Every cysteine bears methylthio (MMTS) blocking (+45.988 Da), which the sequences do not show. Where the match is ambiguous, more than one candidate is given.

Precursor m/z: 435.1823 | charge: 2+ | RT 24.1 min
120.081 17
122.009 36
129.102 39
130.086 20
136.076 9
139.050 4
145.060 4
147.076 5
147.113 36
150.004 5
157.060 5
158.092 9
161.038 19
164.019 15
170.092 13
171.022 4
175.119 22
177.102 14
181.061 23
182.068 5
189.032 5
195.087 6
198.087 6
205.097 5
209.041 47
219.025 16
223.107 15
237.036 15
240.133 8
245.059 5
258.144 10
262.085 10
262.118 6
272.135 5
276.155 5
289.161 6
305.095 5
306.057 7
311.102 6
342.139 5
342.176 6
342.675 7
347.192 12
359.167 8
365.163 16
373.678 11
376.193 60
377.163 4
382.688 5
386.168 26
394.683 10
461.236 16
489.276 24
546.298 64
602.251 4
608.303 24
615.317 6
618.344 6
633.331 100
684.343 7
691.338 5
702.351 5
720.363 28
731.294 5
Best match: CSSGLSNR
Match confidence: 0.99
Modified residues: only the fixed ones; Theoretical neutral mass: 868.3531 Da; Share of listed intensity explained: 50%; Specificity: one end was not made by the enzyme
Interpreted peaks: 122.01 (a1) | 145.06 (int SG) | 158.09 (y1-NH3) | 175.12 (y1) | 209.04 (a2) | 219.03 (b2-H2O) | 237.04 (b2) | 240.13 (int SGL-H2O) | 258.14 (int SGL) | 272.14 (y2-NH3) | 289.16 (y2) | 306.06 (b3-H2O) | 359.17 (y3-NH3) | 376.19 (y3) | 489.28 (y4) | 546.30 (y5) | 615.32 (y6-H2O) | 633.33 (y6) | 702.35 (y7-H2O) | 720.36 (y7)

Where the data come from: The sample was sourced from Marchantia polymorpha. The protease here was trypsin. For these measurements the instrument was Orbitrap Exploris 480 and fragmentation was done by HCD.